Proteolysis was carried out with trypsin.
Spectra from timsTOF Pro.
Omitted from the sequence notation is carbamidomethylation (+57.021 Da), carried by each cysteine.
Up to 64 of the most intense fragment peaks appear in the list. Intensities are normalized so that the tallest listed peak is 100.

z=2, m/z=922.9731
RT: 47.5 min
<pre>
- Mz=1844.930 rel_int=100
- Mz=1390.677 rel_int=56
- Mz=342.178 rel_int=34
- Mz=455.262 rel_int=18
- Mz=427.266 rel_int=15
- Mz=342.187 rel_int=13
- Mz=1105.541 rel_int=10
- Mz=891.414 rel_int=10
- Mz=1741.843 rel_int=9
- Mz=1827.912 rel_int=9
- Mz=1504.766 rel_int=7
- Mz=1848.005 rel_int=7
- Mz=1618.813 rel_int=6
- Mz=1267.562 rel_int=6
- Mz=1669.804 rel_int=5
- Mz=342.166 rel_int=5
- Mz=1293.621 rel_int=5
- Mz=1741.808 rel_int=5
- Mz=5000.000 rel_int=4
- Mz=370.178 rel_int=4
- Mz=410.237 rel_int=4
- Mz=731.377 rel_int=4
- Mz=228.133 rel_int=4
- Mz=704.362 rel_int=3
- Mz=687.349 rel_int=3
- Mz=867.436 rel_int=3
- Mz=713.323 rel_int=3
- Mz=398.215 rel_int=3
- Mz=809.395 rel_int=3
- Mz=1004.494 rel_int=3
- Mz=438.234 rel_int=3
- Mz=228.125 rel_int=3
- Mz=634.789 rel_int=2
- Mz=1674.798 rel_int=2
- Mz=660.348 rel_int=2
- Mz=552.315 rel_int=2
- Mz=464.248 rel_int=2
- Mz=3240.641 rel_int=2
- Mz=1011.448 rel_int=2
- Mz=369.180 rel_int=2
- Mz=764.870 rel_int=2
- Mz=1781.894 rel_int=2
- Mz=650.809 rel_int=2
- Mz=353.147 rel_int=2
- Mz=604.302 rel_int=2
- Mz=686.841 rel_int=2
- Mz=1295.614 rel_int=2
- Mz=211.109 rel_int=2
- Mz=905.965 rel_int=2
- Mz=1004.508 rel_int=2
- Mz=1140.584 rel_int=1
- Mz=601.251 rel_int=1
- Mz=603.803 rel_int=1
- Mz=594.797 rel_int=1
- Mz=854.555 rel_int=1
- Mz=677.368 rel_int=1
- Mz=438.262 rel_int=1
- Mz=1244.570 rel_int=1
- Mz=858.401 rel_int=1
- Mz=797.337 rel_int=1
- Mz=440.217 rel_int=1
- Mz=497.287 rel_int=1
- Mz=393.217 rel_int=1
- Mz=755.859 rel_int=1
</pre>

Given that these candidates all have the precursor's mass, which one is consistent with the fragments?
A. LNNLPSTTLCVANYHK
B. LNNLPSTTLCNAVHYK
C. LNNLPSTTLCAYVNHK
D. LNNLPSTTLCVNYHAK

The answer is C. Ion matches (b and y): 12 for A, 12 for B, 15 for C and 12 for D.

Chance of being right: 99%
Fragment ions: 211.109 = b2-NH3; 228.133 = b2; 342.178 = b3; 398.215 = y3; 427.266 = a4; 438.234 = b4-NH3; 455.262 = b4; 497.287 = y4; 552.315 = b5; 594.797 = y10-H2O(2+); 603.803 = y10(2+); 604.302 = y10(2+) 13C; 660.348 = y5; 686.841 = y12-H2O(2+); 731.377 = y6; 809.395 = y14(2+); 891.414 = y7; 1004.494 = y8; 1105.541 = y9; 1293.621 = y11; 1390.677 = y12; 1844.930 = parent